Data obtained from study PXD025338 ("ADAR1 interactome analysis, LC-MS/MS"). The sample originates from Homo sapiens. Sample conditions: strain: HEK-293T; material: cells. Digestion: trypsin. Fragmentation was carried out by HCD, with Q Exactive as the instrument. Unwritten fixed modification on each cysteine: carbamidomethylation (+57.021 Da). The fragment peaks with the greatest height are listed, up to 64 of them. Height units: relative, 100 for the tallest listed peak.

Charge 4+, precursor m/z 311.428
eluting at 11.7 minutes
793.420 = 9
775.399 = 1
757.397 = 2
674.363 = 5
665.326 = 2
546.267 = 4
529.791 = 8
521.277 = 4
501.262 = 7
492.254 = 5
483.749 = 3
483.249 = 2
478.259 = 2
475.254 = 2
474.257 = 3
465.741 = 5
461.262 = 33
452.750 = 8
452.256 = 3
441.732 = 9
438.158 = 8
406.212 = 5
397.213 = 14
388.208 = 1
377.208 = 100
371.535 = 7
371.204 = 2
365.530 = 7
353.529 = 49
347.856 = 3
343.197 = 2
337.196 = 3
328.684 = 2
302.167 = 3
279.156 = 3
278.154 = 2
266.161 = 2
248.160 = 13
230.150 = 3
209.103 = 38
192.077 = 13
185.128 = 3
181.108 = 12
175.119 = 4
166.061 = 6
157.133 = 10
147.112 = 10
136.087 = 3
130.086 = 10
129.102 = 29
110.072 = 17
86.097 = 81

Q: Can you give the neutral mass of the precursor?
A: From (m/z − 1.00728) × 4 we get 1241.683 Da.

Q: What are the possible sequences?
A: LAHKYRPETK
Reliability: 90%

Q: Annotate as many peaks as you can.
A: L/I immonium at 86.097 | y(8)^3 at 353.529 | internal AH at 209.103 | y(7)^2 at 461.262 | y(1)-H2O at 129.102 | H immonium at 110.072 | y(6)^2 at 397.213 | y(2) at 248.160 | internal AH-CO at 181.108 | y(1)-NH3 at 130.086 | y(1) at 147.112 | a(2) at 157.133 | y(6) at 793.420 | y(8)^2 at 529.791 | y(7)-NH3^2 at 452.750 | internal YRPE at 546.267 | y(8)-NH3^2 at 521.277 | y(4) at 474.257 | y(7)-H2O^2 at 452.256 | internal AHK at 337.196 | b(2) at 185.128 | y(2)-H2O at 230.150 | internal HK at 266.161 | y(6)-H2O^2 at 388.208